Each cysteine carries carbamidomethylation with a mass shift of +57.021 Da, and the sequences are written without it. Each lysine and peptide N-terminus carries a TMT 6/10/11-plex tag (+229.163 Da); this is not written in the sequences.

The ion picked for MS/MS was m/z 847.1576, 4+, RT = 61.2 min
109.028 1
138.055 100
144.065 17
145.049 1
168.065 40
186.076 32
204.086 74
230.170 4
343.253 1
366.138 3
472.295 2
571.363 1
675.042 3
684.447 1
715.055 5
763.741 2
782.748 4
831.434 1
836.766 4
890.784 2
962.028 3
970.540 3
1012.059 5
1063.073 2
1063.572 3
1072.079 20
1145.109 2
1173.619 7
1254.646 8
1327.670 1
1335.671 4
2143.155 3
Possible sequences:
* IEVLHRPEN(HexNAc4Hex3Fuc1)CSK picked at isotope +1	good
Modified residues: an N-glycan of composition HexNAc4Hex3Fuc1 on N9 | Chemical formula: C134[13C]8H236N26[15N]2O63S | Theoretical neutral mass: 3383.6054 Da | Share of listed intensity explained: 95% | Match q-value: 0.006 | Protein: Peptidyl-prolyl cis-trans isomerase FKBP7 (Fkbp7, O54998) | Residues: 33-44 | Neutral mass: 3384.601 Da (M+1 peak)
Ion assignments:
HexNAc fragment oxonium: 138.055
HexNAc oxonium: 204.086
HexNAc-2H2O oxonium: 168.065
HexNAc-H2O oxonium: 186.076
Y1(2+): 1072.079
HexNAc fragment oxonium: 144.065
Y3(2+): 1254.646
Y2(2+): 1173.619
Y1(3+): 715.055
Y2(3+): 782.748
intact tag: 230.170
Y3(3+): 836.766
Y4(2+): 1335.671
HexHexNAc oxonium: 366.138
Y1: 2143.155
Y0(2+): 970.540
Y1+Fuc(2+): 1145.109
Y1+Fuc(3+): 763.741
Y4(3+): 890.784
b2: 472.295
b4: 684.447
b1: 343.253
Y2+Fuc(3+): 831.434
b3: 571.363

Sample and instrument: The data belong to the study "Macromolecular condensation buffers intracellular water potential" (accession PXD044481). The sample was taken from Mus musculus. The sample: material: primary lung fibroblasts; tmt channels: control, hypoosmotic, hyperosmotic, low temperature, high temperature (duplicates) mixed in one run. Digestion was done with trypsin. Acquired on Q Exactive with HCD.